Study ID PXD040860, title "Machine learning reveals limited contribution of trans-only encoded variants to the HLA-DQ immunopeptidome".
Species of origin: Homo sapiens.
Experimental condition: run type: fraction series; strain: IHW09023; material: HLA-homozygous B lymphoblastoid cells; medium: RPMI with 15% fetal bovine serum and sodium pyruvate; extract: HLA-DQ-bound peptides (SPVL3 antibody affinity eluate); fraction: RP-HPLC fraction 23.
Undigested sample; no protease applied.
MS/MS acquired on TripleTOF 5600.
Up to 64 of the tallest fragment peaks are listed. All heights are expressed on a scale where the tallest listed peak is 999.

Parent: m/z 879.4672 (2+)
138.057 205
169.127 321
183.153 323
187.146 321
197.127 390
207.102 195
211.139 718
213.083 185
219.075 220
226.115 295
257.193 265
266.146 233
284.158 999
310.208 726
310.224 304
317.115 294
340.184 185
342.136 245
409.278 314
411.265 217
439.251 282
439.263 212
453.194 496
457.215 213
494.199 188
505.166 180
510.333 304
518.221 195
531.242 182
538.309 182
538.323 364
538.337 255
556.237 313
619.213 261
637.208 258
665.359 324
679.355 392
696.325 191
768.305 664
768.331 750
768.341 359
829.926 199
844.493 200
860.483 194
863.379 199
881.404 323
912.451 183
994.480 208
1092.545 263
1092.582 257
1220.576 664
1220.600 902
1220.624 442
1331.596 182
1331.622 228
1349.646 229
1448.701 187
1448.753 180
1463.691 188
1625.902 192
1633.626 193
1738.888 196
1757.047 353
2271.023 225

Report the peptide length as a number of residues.
Residue count: 16.

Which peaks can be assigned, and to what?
{"y5": 556.237, "y7": 768.305, "y8": 881.404, "y9": 994.480, "y11": 1220.576, "y12": 1349.646, "y13": 1448.701, "y15++": 829.926, "b2": 197.127, "b3": 310.208, "b4": 409.278, "b5": 538.323, "y8-H2O": 863.379, "y12-H2O": 1331.622, "a2": 169.127, "a5": 510.333, "internal PEI": 340.184, "internal PIVE": 439.251, "internal PIVEPE": 665.359}

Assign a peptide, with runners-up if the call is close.
1. VPIVEPEILPDGDHDL: 0.99

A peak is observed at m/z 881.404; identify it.
The signal at m/z 881.404 corresponds to y8, namely the last 8 residues (LPDGDHDL), charge 1+.

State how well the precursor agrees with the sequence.
Calc. m/z 879.4514, error +17.9 ppm.

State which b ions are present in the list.
b2, b3, b4 and b5.

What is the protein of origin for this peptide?
Fructose-bisphosphate aldolase C (ALDOC, P09972), residues 184 to 199; number of other genes with the same peptide: 1.